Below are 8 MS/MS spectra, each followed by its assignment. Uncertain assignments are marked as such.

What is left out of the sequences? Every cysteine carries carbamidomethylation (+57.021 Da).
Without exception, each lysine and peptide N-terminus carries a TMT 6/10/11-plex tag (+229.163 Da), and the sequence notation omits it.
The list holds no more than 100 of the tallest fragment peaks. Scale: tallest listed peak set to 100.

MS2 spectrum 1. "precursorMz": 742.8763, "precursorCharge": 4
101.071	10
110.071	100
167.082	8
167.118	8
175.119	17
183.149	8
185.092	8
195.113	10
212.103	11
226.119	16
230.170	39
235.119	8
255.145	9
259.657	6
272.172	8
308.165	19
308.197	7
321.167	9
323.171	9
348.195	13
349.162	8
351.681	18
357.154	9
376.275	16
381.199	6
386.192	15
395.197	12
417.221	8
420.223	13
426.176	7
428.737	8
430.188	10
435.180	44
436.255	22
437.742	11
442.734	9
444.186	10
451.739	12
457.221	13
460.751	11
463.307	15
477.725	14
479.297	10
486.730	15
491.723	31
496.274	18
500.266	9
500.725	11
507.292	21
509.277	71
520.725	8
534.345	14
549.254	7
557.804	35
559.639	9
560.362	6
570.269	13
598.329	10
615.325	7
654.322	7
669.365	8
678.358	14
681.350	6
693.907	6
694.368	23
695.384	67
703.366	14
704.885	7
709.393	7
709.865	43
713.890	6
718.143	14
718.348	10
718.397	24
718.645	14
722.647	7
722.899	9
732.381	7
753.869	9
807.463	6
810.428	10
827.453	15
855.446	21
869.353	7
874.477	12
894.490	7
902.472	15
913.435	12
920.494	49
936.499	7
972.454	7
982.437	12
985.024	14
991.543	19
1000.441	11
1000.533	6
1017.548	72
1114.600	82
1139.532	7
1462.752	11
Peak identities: y(1) 175.119; y(2) 272.172; y(5) 598.329; y(6) 695.384; y(6)(2+) 348.195; y(8) 920.494; y(8)(2+) 460.751; y(9) 1017.548; y(9)(2+) 509.277; y(10) 1114.600; y(10)(2+) 557.804; y(13) 1462.752; y(17)(2+) 936.499; y(18)(2+) 985.024; b(3)(2+) 357.154; b(5)(2+) 444.186; b(6) 1000.441; b(6)(2+) 500.725; b(7)(2+) 549.254; b(9)(2+) 654.322; b(10)(2+) 718.348; b(11)(2+) 753.869; y(2)-NH3 255.145; y(6)-NH3 678.358; b(3)-H3PO4 615.325; b(3)-H3PO4(2+) 308.165; b(4)-H3PO4(2+) 351.681; b(5)-H2O 869.353; b(5)-H3PO4(2+) 395.197; b(5)-H2O(2+) 435.180; b(6)-H3PO4 902.472; b(6)-H2O 982.437; b(6)-H3PO4(2+) 451.739; b(6)-H2O(2+) 491.723; b(7)-H3PO4(2+) 500.266; b(10)-H3PO4(2+) 669.365; b(11)-H3PO4(2+) 704.885; b(13)-H3PO4(2+) 810.428; a(6) 972.454; PP-CO internal 167.118; PP internal 195.113; PN internal 212.103; PQ internal 226.119; HP internal 235.119; LPP internal 308.197; PPQ internal 323.171; PNH internal 349.162; PPPQ internal 420.223; PPIQ internal 436.255; PPIQA internal 507.292; Imm-Q 101.071; Imm-H 110.071; whole tag 230.170
Ranked matches:
1) RCS[+79.9663]SSLPPIQAPNHPPPQPPTQPR (98%)

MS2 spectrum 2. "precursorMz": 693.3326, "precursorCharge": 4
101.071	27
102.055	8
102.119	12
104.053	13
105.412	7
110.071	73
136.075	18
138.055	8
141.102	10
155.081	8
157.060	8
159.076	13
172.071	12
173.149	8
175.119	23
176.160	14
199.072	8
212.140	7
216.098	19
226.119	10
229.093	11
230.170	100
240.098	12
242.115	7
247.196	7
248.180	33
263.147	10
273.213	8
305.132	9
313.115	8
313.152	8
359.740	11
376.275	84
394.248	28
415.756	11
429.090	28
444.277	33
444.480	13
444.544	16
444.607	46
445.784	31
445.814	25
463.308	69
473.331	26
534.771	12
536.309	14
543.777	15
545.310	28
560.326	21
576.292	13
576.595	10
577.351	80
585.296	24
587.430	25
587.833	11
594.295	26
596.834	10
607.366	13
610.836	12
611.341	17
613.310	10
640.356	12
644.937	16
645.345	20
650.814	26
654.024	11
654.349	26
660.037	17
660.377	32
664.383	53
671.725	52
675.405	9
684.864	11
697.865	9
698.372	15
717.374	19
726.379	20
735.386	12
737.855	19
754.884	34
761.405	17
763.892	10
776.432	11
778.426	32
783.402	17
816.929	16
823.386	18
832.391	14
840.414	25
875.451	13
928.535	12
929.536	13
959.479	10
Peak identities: y(1) 376.275; y(2) 463.308; y(3) 577.351; y(4) 664.383; y(5) 778.426; b(1) 587.430; b(2)(2+) 359.740; b(6)(2+) 543.777; b(7)(2+) 594.295; b(13)(2+) 832.391; y(3)-NH3 560.326; y(5)-NH3 761.405; y(6)-NH3 875.451; b(3)-H3PO4(2+) 394.248; b(6)-H2O(2+) 534.771; b(7)-H3PO4(2+) 545.310; b(7)-H2O(2+) 585.296; b(8)-H3PO4(2+) 610.836; b(8)-H2O(2+) 650.814; b(9)-H3PO4(2+) 654.349; b(10)-H3PO4(2+) 697.865; b(11)-H3PO4(2+) 726.379; b(12)-H3PO4(2+) 754.884; b(13)-H3PO4(2+) 783.402; b(13)-H2O(2+) 823.386; b(14)-H3PO4(2+) 840.414; GN internal 172.071; NT internal 216.098; NN internal 229.093; Imm-M 104.053; whole tag 230.170; b(8)-H3PO4(2+) M+1 611.341; b(10)-H3PO4(2+) M+1 698.372
Ranked matches:
1) KMS[+79.9663]GGSTMSSGGGNTNNSNSK (75%)
2) KMSGGS[+79.9663]TMSSGGGNTNNSNSK (20%)
The peaks do not settle the modification site.

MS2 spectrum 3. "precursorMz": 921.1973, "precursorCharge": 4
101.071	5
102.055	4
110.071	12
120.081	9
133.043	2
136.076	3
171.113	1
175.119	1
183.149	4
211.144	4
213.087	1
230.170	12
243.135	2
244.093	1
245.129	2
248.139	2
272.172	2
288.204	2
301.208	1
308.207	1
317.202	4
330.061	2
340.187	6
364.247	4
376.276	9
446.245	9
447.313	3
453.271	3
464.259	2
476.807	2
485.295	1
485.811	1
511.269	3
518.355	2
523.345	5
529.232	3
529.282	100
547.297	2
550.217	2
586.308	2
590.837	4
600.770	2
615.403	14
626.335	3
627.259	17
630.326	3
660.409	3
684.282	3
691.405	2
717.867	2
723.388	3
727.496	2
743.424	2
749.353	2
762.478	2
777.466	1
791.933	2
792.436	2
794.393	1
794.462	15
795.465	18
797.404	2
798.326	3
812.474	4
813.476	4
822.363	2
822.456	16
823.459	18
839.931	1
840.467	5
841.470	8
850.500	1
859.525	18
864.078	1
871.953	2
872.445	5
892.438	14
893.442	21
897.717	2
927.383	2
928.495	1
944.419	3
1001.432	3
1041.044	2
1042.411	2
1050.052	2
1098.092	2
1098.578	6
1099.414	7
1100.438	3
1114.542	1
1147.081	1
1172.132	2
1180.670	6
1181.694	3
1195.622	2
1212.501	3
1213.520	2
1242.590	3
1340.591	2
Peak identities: y(1) 376.276; y(2) 447.313; y(3) 518.355; y(4) 615.403; y(4)(2+) 308.207; y(5) 762.478; y(6) 859.525; y(9) 1180.670; y(9)(2+) 590.837; y(13)(2+) 791.933; y(14)(2+) 871.953; y(15)(2+) 928.495; y(18)(2+) 1098.092; b(1) 301.208; b(4) 684.282; b(5) 798.326; b(6) 927.383; b(7) 1042.411; b(8) 1099.414; b(9) 1212.501; y(17)-NH3(2+) 1041.044; b(4)-H3PO4 586.308; b(7)-H3PO4 944.419; b(8)-H3PO4 1001.432; b(9)-H3PO4 1114.542; b(10)-H3PO4 1242.590; PLE internal 340.187; GLQF internal 446.245; PLEL internal 453.271; Imm-Q 101.071; Imm-E 102.055; Imm-H 110.071; Imm-F 120.081; Imm-C(cam) 133.043; whole tag 230.170; y(13)(2+) M+1 792.436
Ranked matches:
1) AS[+79.9663]TDNEDGLQFPLELCSDSLPSHPFPAAK (70%)
2) AST[+79.9663]DNEDGLQFPLELCSDSLPSHPFPAAK (30%)
The peaks do not settle the modification site.

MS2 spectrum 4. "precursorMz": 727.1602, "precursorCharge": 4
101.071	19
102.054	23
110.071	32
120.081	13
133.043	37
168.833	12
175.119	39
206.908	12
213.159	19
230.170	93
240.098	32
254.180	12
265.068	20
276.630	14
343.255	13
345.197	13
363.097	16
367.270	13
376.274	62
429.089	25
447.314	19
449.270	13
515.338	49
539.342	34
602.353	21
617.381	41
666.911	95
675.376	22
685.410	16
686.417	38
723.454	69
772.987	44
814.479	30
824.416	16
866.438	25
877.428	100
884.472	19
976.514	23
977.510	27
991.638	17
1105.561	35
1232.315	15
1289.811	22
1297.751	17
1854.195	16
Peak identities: y(1) 376.274; y(2)(2+) 367.270; y(4) 991.638; y(6)(2+) 617.381; y(7)(2+) 666.911; y(8)(2+) 723.454; y(9)(2+) 772.987; b(3) 515.338; b(4) 675.376; b(6) 877.428; b(7) 976.514; b(8) 1105.561; VI internal 213.159; CSD internal 363.097; Imm-Q 101.071; Imm-E 102.054; Imm-C(cam) 133.043; whole tag 230.170; b(7) M+1 977.510
Ranked matches:
1) SVVCSDVEQQVIVIEEEKK (99%)

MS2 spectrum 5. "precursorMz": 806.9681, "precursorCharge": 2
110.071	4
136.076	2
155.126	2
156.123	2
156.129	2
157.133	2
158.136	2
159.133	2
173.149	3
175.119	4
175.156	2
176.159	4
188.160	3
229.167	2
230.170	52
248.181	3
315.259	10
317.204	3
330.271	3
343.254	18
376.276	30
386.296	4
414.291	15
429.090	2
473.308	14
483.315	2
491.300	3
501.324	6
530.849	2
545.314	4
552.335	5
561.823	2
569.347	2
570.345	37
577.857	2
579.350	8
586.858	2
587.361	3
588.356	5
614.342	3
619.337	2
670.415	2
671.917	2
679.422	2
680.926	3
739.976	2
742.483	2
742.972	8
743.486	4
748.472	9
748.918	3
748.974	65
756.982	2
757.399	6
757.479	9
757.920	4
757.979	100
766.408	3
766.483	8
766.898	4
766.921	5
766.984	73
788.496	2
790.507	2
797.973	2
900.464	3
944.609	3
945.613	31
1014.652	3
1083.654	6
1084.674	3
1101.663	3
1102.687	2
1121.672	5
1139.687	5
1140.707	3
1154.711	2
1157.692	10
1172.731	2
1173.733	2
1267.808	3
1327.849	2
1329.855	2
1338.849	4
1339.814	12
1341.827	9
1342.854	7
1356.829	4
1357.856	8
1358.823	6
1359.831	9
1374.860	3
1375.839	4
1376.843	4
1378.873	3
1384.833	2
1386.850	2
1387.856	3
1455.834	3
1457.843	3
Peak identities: y(1) 376.276; y(2) 491.300; y(4) 945.613; y(4)(2+) 473.308; b(1) 343.254; b(2) 414.291; b(3) 501.324; b(6)(2+) 561.823; b(7)(2+) 619.337; y(6)-H3PO4 1101.663; y(7)-H3PO4(2+) 586.858; b(3)-H2O 483.315; b(4)-H3PO4 570.345; b(7)-H3PO4 1139.687; a(1) 315.259; a(2) 386.296; parent-H3PO4(2+) 757.979; whole tag 230.170
Ranked matches:
1) LASS[+79.9663]PKDK (99%)

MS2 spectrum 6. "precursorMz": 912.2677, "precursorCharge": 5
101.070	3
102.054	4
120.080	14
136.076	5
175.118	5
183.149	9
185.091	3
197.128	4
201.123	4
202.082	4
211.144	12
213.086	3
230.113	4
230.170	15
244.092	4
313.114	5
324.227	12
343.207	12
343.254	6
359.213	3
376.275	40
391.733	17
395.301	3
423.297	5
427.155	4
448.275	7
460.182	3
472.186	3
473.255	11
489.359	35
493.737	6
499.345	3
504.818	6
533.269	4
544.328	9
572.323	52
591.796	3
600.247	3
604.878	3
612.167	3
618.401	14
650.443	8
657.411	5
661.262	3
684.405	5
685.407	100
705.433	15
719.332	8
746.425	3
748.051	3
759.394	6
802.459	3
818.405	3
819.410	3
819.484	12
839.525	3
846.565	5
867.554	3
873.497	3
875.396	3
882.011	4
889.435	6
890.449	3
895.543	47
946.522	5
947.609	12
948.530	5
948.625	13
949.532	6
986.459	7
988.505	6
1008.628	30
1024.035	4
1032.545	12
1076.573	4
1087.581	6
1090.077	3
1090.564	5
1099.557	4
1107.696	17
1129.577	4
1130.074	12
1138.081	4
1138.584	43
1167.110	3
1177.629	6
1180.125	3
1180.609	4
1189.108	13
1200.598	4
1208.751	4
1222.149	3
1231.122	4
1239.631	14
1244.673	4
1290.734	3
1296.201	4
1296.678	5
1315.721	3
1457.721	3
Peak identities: y(1) 376.275; y(2) 489.359; y(3) 618.401; y(4) 705.433; y(5) 819.484; y(7) 1076.573; y(8) 1177.629; y(12)(2+) 946.522; y(14)(2+) 1032.545; y(16)(2+) 1138.584; y(16)(3+) 759.394; y(17)(2+) 1189.108; y(18)(2+) 1239.631; b(1) 359.213; b(2) 473.255; b(3) 572.323; b(4) 685.407; b(6) 895.543; b(7) 1008.628; b(8) 1107.696; b(9) 1208.751; y(14)-NH3(2+) 1024.035; y(16)-H2O(2+) 1129.577; y(16)-NH3(2+) 1130.074; y(18)-NH3(2+) 1231.122; a(3) 544.328; a(4) 657.411; a(6) 867.554; IP-CO internal 183.149; PD-CO internal 185.091; VT internal 201.123; NS internal 202.082; IP internal 211.144; PD internal 213.086; TQ internal 230.113; DQ internal 244.092; IPL internal 324.227; VIPL internal 423.297; Imm-Q 101.070; Imm-E 102.054; Imm-F 120.080; whole tag 230.170
Ranked matches:
1) ENVIPLLVTS[+79.9663]NSDQFLTTPDGDEKDITQENSELK (45%)
2) ENVIPLLVTSNS[+79.9663]DQFLTTPDGDEKDITQENSELK (45%)
The peaks do not settle the modification site.

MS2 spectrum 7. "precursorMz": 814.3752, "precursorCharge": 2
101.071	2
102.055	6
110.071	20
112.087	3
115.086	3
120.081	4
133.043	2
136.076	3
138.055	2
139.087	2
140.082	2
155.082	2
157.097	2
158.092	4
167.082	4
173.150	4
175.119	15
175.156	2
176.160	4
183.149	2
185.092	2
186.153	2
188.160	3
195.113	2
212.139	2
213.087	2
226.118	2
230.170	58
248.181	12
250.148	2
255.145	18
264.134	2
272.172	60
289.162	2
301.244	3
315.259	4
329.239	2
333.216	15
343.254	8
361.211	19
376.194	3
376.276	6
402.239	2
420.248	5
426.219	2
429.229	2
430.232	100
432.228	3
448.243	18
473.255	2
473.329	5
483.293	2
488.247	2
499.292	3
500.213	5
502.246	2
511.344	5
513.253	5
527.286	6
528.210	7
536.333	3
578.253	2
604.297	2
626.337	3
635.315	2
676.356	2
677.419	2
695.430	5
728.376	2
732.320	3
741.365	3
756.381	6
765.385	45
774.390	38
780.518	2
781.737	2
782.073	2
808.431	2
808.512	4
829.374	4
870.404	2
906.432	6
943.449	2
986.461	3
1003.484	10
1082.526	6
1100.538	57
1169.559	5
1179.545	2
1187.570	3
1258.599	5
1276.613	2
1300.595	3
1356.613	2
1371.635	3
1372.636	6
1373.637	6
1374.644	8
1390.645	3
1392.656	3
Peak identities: y(1) 175.119; y(2) 272.172; y(4) 488.247; y(5) 635.315; y(8) 906.432; y(9) 1003.484; y(9)(2+) 502.246; y(10) 1100.538; b(1) 361.211; b(2) 528.210; y(1)-NH3 158.092; y(2)-NH3 255.145; y(9)-NH3 986.461; y(10)-H2O 1082.526; y(11)-H3PO4 1169.559; b(2)-H3PO4 430.232; b(3)-H3PO4 527.286; b(10)-H3PO4 1258.599; a(1) 333.216; a(2) 500.213; parent-H3PO4(2+) 765.385; PS-CO internal 157.097; PS-H2O internal 167.082; PS internal 185.092; PP internal 195.113; Imm-E 102.055; Imm-R-NH3 112.087; Imm-F 120.081; whole tag 230.170
Ranked matches:
1) MS[+79.9663]PPPSSFSEPR (99%)

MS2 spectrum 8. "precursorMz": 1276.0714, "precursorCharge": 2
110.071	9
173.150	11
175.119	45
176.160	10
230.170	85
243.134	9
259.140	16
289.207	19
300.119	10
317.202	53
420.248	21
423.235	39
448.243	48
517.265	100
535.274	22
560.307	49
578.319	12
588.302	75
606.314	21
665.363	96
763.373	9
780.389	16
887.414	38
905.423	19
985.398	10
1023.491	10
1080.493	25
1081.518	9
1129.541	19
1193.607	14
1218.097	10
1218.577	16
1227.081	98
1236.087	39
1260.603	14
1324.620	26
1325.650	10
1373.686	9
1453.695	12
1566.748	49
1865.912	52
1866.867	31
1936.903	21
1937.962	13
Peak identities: y(1) 175.119; y(3) 423.235; y(5) 665.363; y(6) 780.389; y(9) 1080.493; y(11) 1324.620; y(13) 1566.748; b(1) 317.202; b(2) 448.243; b(3) 535.274; b(4) 606.314; b(7) 985.398; y(2)-NH3 259.140; b(3)-H2O 517.265; b(4)-H2O 588.302; b(7)-H3PO4 887.414; b(9)-H3PO4 1129.541; a(1) 289.207; a(2) 420.248; a(4) 578.319; parent-H3PO4(2+) 1227.081; LE internal 243.134; whole tag 230.170
Ranked matches:
1) SMSAPS[+79.9663]DLEMIGNEDLEFTR (98%)

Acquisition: Sample species: Rattus norvegicus. Digested with trypsin. Instrument = LTQ Orbitrap Elite.